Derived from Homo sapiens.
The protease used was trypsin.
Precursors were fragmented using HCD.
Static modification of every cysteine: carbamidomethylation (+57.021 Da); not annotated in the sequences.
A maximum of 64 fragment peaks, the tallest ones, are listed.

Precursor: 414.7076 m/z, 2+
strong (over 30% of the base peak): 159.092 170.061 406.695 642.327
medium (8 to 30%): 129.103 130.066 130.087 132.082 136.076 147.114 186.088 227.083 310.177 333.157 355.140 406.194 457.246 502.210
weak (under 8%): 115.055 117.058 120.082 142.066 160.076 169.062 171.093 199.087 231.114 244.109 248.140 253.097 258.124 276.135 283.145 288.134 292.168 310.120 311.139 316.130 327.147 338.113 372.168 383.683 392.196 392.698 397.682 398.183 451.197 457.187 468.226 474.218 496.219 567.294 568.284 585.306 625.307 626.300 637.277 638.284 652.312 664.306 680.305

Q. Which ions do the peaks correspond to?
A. 147.11 [y1 +K], 310.18 [y2 +Y], 457.25 [y3 +F], 585.31 [y4 +Q], 642.33 [y5 +G], 244.11 [b2 +WG], 372.17 [b3 +Q], 129.10 [y1-H2O], 130.09 [y1-NH3], 292.17 [y2-H2O], 567.29 [y4-H2O], 568.28 [y4-NH3], 355.14 [b3-NH3], 502.21 [b4-NH3], 406.19 [precursor-NH3 2+], 186.09 [internal-GQ], 248.14 [internal-QF-CO], 276.14 [internal-QF], 283.15 [internal-FY-CO], 311.14 [internal-FY], 333.16 [internal-GQF], 496.22 [internal-GQFY], 120.08 [Imm-F], 136.08 [Imm-Y], 159.09 [Imm-W]

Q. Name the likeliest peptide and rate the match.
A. WGQFYK
Confidence: very high, 99%

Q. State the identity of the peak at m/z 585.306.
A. It is y4 at m/z 585.306: the last 4 residues (QFYK), charge 1+.

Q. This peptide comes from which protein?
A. LIM/homeobox protein Lhx4 (LHX4, Q969G2), residues 224 to 229.

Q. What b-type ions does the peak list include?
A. b2 and b3.

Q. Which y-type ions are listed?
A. y1, y2, y3, y4 and y5.